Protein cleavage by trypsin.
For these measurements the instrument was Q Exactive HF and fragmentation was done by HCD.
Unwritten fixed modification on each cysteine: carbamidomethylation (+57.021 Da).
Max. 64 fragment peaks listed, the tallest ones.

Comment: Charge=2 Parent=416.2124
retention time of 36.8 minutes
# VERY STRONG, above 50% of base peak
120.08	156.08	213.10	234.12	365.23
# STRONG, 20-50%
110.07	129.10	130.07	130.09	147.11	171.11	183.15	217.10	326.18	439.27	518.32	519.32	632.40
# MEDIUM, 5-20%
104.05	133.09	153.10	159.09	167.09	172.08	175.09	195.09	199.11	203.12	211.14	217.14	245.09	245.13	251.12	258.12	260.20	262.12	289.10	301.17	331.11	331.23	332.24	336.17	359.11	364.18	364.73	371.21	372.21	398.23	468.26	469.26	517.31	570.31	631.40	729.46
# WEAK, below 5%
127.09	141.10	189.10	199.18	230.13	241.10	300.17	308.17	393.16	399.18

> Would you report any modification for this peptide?
No modifications to list.

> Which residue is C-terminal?
Histidine (H)

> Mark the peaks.
156.08 [y1], 213.10 [y2], 326.18 [y3], 439.27 [y4], 570.31 [y5], 262.12 [b2], 393.16 [b3], 195.09 [y2-H2O], 308.17 [y3-H2O], 245.09 [b2-NH3], 234.12 [a2], 171.11 [int. IG], 217.14 [int. MI-CO], 245.13 [int. MI], 104.05 [imm. M], 110.07 [imm. H], 120.08 [imm. F]

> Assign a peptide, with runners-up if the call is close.
NFMIIGH
ID confidence: confident, 98%

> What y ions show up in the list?
y1, y2, y3, y4 and y5.

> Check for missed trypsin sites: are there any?
No missed cleavages.

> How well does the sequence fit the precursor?
By calculation the m/z is 416.2127, which means an error of -0.8 ppm.